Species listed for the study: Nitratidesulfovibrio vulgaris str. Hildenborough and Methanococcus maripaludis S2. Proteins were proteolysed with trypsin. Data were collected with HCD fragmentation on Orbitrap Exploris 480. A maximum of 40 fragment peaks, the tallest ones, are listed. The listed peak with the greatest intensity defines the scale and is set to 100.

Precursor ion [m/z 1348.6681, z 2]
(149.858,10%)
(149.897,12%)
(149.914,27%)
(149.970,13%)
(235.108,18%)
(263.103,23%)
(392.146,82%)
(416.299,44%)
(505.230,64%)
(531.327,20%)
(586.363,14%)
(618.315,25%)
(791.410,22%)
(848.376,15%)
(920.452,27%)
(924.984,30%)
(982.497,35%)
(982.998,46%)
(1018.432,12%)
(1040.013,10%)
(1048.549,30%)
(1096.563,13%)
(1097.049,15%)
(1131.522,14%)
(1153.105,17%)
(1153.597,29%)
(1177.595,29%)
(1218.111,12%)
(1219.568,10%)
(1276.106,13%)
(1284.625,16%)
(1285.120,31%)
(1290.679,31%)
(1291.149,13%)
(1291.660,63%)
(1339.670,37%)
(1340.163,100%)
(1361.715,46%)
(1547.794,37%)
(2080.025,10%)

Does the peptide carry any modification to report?
No reportable modification.

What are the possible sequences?
DFELIDDSTLWALEKEMEDRLK
Estimated probability: 99%

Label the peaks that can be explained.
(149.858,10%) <unassigned>
(149.897,12%) <unassigned>
(149.914,27%) <unassigned>
(149.970,13%) <unassigned>
(235.108,18%) <a2>
(263.103,23%) <b2>
(392.146,82%) <b3>
(416.299,44%) <y3>
(505.230,64%) <b4>
(531.327,20%) <y4>
(586.363,14%) <unassigned>
(618.315,25%) <b5>
(791.410,22%) <y6>
(848.376,15%) <b7>
(920.452,27%) <y7>
(924.984,30%) <y15++>
(982.497,35%) <y16++>
(982.998,46%) <y16++ isotope>
(1018.432,12%) <b9-H2O>
(1040.013,10%) <y17++>
(1048.549,30%) <y8>
(1096.563,13%) <y18++>
(1097.049,15%) <unassigned>
(1131.522,14%) <b10-H2O>
(1153.105,17%) <y19++>
(1153.597,29%) <y19++ isotope>
(1177.595,29%) <y9>
(1218.111,12%) <unassigned>
(1219.568,10%) <unassigned>
(1276.106,13%) <unassigned>
(1284.625,16%) <unassigned>
(1285.120,31%) <unassigned>
(1290.679,31%) <y10>
(1291.149,13%) <y21++>
(1291.660,63%) <unassigned>
(1339.670,37%) <prec-H2O++>
(1340.163,100%) <prec-NH3++>
(1361.715,46%) <y11>
(1547.794,37%) <y12>
(2080.025,10%) <unassigned>

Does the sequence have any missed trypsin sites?
Uncut after K15 and R20; total 2.

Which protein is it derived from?
A-type ATP synthase subunit E (atpE, Q6LYF0, Methanococcus maripaludis), residues 130 to 151.

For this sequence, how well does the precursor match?
Computed m/z 1348.6598, giving +6.1 ppm error.